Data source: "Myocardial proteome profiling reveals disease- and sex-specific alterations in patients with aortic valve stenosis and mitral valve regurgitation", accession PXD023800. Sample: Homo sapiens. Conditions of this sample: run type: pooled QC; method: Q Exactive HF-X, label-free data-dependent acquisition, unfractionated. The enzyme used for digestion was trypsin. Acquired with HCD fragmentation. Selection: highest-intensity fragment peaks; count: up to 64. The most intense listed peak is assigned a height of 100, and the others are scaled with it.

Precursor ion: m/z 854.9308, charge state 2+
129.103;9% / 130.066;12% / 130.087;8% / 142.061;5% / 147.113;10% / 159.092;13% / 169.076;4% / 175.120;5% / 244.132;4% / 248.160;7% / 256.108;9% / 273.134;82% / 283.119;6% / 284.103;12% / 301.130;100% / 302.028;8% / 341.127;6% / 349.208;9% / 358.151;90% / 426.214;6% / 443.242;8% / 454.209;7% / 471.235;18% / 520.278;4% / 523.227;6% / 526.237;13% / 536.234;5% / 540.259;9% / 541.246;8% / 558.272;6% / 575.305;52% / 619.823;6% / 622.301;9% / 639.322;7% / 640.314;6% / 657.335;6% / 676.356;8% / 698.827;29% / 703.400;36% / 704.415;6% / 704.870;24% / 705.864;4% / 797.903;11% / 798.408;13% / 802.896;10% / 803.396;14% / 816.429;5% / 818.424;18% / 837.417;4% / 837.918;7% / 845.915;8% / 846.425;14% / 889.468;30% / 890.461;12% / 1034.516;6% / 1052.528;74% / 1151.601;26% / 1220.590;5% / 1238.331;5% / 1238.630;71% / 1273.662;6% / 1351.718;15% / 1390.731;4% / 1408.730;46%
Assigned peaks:
* 147.113 = y_1+
* 248.160 = y_2+
* 349.208 = y_3+
* 575.305 = y_5+
* 703.400 = y_6+
* 818.424 = y_7+
* 889.468 = y_8+
* 1052.528 = y_9+
* 1151.601 = y_10+
* 1238.630 = y_11+
* 619.823 = y_11++
* 1351.718 = y_12+
* 676.356 = y_12++
* 1408.730 = y_13+
* 704.870 = y_13++
* 797.903 = y_14++
* 301.130 = b_2+
* 358.151 = b_3+
* 471.235 = b_4+
* 558.272 = b_5+
* 657.335 = b_6+
* 129.103 = y_1-H2O+
* 130.087 = y_1-NH3+
* 1034.516 = y_9-H2O+
* 1390.731 = y_13-H2O+
* 283.119 = b_2-H2O+
* 284.103 = b_2-NH3+
* 341.127 = b_3-NH3+
* 454.209 = b_4-NH3+
* 540.259 = b_5-H2O+
* 541.246 = b_5-NH3+
* 639.322 = b_6-H2O+
* 640.314 = b_6-NH3+
* 273.134 = a_2+
* 443.242 = a_4+
* 845.915 = p-H2O++
* 846.425 = p-NH3++
* 159.092 = imm. W
* 798.408 = y_14++ isotope
Hits:
1. NWGLSVYADKPETTK 99%
Modifications: none
Monoisotopic mass: 1707.8468 Da
Precursor mass error: +0.1 ppm
Matched intensity: 82%
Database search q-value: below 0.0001
From protein: Alpha-1-acid glycoprotein 1 (ORM1, P02763)
Location: 139-153
Measured neutral mass: 1707.847 Da